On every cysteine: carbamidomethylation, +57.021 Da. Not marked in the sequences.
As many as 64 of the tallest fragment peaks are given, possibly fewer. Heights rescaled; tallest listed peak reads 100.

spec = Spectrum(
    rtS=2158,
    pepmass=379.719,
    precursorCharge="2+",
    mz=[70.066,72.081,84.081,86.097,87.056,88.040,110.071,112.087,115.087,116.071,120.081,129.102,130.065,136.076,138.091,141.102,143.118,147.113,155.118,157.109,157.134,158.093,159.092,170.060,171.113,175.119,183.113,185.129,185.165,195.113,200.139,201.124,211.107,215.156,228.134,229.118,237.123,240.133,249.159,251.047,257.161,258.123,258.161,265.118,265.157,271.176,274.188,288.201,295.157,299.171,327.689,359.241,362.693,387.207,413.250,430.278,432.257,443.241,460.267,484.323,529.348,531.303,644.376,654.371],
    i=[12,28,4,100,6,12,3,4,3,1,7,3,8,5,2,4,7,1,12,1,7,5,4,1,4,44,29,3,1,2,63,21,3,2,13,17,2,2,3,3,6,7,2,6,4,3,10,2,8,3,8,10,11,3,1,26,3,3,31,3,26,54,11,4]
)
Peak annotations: y(1) +R 175.119, y(3) +RE 460.267, y(4) +A 531.303, b(2) +VA 171.113, b(3) +G 228.134, b(4) +A 299.171, y(1)-H2O 157.109, y(1)-NH3 158.093, y(3)-NH3 443.241, a(2) 143.118, a(3) 200.139, a(4) 271.176, imm V 72.081, imm R-NH3 112.087
Shortlist:
* VAGARER, probability 0.70
Precursor neutral mass: 757.423 Da

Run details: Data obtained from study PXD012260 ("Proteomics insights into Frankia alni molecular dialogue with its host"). The sample under study is from Frankia alni ACN14a. Sample conditions: strain: ACN14a. The peptides come from proteins digested with trypsin. Spectra were acquired on Q Exactive.